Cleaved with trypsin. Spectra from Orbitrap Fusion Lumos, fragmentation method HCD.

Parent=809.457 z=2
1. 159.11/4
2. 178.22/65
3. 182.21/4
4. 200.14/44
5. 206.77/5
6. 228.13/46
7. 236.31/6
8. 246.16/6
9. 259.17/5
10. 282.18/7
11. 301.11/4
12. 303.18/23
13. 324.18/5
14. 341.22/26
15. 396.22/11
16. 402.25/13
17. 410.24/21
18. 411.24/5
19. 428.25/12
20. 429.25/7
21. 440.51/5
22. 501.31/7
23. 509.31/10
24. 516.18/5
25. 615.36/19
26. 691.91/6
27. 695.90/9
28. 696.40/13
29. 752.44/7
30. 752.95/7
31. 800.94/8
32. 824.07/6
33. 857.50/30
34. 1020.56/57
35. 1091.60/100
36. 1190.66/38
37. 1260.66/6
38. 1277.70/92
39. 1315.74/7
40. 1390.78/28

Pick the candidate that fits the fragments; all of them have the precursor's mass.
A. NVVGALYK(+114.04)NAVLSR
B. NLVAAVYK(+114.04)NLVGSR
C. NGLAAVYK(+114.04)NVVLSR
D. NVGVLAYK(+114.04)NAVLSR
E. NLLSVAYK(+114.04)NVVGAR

Answer: E
Compare the matched b and y ions: 1 for A, 4 for B, 1 for C, 1 for D and 18 for E.

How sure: 99%
Interpreted peaks:
y(9) 1091.60
y(11) 1277.70
y(8) 1020.56
b(2) 228.13
a(2) 200.14
y(10) 1190.66
y(7) 857.50
y(12) 1390.78
b(3) 341.22
y(3) 303.18
b(4)-H2O 410.24
y(6) 615.36
y(4) 402.25
y(12) 2+ M+1 696.40
b(4) 428.25
b(5)-H2O 509.31
y(12) 2+ 695.90
parent-NH3 2+ 800.94
b(11) 1315.74
y(5) 501.31
y(13) 2+ M+1 752.95
y(13) 2+ 752.44
y(7) 2+ 429.25
y(11)-NH3 1260.66
y(2) 246.16